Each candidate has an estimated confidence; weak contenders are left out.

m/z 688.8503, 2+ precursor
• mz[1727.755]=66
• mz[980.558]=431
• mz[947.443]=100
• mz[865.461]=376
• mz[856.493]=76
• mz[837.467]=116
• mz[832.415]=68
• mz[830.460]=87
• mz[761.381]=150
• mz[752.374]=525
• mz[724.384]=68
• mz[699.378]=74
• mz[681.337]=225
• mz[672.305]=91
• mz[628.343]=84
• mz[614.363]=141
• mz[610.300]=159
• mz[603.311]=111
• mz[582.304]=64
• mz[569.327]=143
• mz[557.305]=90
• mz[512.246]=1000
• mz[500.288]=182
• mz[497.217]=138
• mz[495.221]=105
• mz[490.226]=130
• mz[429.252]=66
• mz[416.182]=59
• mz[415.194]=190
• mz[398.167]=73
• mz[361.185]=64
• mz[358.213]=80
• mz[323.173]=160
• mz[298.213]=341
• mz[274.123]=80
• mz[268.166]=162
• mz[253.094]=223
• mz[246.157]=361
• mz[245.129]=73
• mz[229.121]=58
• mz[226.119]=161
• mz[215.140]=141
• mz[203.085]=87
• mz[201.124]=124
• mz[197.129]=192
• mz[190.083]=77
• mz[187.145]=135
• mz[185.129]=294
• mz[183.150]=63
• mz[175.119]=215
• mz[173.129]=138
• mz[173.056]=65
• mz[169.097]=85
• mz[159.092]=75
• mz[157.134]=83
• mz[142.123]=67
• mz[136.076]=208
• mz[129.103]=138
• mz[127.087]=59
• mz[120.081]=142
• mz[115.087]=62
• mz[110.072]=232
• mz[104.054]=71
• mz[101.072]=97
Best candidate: DHPFIAALPPQNG
P(correct): 99%
PTMs: none
Calculated monoisotopic mass: 1375.6884 Da
Intensity explained: 45%
Bond coverage: 8 of 12
From protein: Ferredoxin (SRIMR7_13855, A0ABY3YZT6)
Protein's organism: Streptomyces rimosus
Neutral mass: 1375.686 Da
Order not shown by the fragments: D1-H2, P3-F4, P10-Q11, N12-G13
Peak assignments: imm Q at 101.07 | imm H at 110.07 | imm F at 120.08 | y2-NH3 at 173.06 | y2 at 190.08 | b2 at 253.09 | int PPQ at 323.17 | int PFI at 358.21 | y4-NH3 at 398.17 | y4 at 415.19 | int PFIA at 429.25 | y5-NH3 at 495.22 | b4 at 497.22 | int PFIAA at 500.29 | y5 at 512.25 | a5 at 582.30 | b5 at 610.30 | b6 at 681.34 | a7 at 724.38 | b7 at 752.37 | a8 at 837.47 | b8 at 865.46

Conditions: The analysed material came from Streptomyces rimosus subsp. rimosus. Conditions of this sample: material: cells. Cleavage enzyme: trypsin. Instrument used: Q Exactive HF. Fragment peaks have been charge-reduced to 1+ wherever their charge could be determined.